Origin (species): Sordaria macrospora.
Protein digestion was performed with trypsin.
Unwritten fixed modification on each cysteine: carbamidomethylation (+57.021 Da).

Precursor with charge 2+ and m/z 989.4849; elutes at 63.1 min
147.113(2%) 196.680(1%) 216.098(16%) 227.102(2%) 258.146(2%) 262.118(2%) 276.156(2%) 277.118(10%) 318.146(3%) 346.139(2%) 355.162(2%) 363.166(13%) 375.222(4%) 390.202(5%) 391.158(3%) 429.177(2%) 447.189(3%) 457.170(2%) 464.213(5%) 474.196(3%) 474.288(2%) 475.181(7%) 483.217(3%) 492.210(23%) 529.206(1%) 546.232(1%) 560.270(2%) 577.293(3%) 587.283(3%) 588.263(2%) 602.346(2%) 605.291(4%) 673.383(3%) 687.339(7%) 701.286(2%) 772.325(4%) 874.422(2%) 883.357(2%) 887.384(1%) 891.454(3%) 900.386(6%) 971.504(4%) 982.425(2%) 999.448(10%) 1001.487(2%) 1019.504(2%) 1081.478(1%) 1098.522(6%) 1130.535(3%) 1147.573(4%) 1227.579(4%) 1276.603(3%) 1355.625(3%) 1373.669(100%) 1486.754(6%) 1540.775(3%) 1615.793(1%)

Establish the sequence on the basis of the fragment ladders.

The neutral mass is 1976.955 Da for the 2+ precursor at m/z 989.4849.

From a start of water plus a proton (19.018), the y ions read from the C-terminal end:
y1 147.113: +128.095 = K
y2 276.156: +129.043 = E
y3 375.222: +99.066 = V
y4 474.288: +99.066 = V
y5 602.346: +128.058 = Q
y6 673.383: +71.037 = A
y 891.454: +218.071 = a mass that would fit A + M(+15.99), or M + S
y 1019.504: +128.050 = Q
y 1147.573: +128.069 = Q
y 1276.603: +129.030 = E
y 1373.669: +97.066 = P
y 1486.754: +113.085 = L/I
y 1615.793: +129.039 = E
The last y ion falls 362.17 short of MH+, which corresponds to residues not identified by this step

b series read N-terminus first; origin at a proton (1.007):
b2 216.098: +215.091 = a mass that would fit N + T, or Q + S
b3 363.166: +147.068 = F
b4 492.210: +129.044 = E
b5 605.291: +113.081 = L/I

So far the sequence reads <gap 215.091>FELPEQQ<gap 218.071>AQVVEK, with masses in place of the unread parts. L is written for L/I.

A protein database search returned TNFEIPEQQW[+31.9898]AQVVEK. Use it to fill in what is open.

215.091 = TN (calculated 215.091)
218.071 = W[+31.9898] (calculated 218.069)
Calculated mass 1976.948 Da; observed 1976.955 Da.

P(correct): 90%
Explained peaks:
147.11 → y1 +K
276.16 → y2 +E
375.22 → y3 +V
474.29 → y4 +V
602.35 → y5 +Q
673.38 → y6 +A
891.45 → y7 +W[+31.9898]
1019.50 → y8 +Q
1147.57 → y9 +Q
1276.60 → y10 +E
1373.67 → y11 +P
687.34 → y11 2+
1486.75 → y12 +I
1615.79 → y13 +E
216.10 → b2 +TN
363.17 → b3 +F
492.21 → b4 +E
605.29 → b5 +I
258.15 → y2-H2O
874.42 → y7-NH3
1001.49 → y8-H2O
1130.54 → y9-NH3
346.14 → b3-NH3
474.20 → b4-H2O
475.18 → b4-NH3
587.28 → b5-H2O
588.26 → b5-NH3
464.21 → a4
577.29 → a5
227.10 → internal-PE
262.12 → internal-NF
277.12 → internal-FE
355.16 → internal-PEQ
390.20 → internal-FEI
391.16 → internal-NFE
483.22 → internal-PEQQ
546.23 → internal-QQW[+31.9898]A
701.29 → internal-PEQQW[+31.9898]
772.33 → internal-PEQQW[+31.9898]A